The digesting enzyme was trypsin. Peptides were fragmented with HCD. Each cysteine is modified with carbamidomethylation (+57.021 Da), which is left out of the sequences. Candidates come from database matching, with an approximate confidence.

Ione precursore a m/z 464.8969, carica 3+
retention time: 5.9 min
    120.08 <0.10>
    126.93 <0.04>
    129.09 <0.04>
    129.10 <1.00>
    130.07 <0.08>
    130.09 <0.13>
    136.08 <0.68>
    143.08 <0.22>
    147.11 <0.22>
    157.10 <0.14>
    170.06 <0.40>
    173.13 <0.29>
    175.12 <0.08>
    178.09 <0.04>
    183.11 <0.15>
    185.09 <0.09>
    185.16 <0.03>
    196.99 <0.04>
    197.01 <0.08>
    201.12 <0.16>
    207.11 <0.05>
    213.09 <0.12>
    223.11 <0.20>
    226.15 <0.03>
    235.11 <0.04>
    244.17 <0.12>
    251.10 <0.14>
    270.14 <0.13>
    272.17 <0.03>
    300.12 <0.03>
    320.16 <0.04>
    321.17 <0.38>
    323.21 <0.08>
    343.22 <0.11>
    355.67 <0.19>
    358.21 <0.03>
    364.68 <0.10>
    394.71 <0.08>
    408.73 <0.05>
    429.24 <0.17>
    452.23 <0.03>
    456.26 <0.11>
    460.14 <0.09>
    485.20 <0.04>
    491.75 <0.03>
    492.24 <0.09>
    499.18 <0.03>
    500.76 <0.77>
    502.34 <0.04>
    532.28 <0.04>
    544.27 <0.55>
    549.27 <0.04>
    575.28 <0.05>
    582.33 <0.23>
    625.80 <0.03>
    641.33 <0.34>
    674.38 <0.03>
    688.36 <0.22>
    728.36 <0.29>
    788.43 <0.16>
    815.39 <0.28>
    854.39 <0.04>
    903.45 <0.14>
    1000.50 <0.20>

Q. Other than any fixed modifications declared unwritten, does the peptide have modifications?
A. No.

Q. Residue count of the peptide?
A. Number of residues: 13.

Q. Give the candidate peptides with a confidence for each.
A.
#1 AAYSPDNGDKNIK, probability 99%

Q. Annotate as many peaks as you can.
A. 129.10 -> y1-H2O | 130.09 -> y1-NH3 | 136.08 -> Imm-Y | 143.08 -> b2 | 147.11 -> y1 | 300.12 -> internal-SPD | 394.71 -> y7(2+) | 452.23 -> y8(2+) | 491.75 -> y9-H2O(2+) | 492.24 -> y9-NH3(2+) | 499.18 -> internal-PDNGD | 500.76 -> y9(2+) | 502.34 -> y4 | 544.27 -> y10(2+) | 625.80 -> y11(2+) | 674.38 -> y6 | 788.43 -> y7 | 903.45 -> y8 | 1000.50 -> y9

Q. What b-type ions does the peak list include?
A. b2.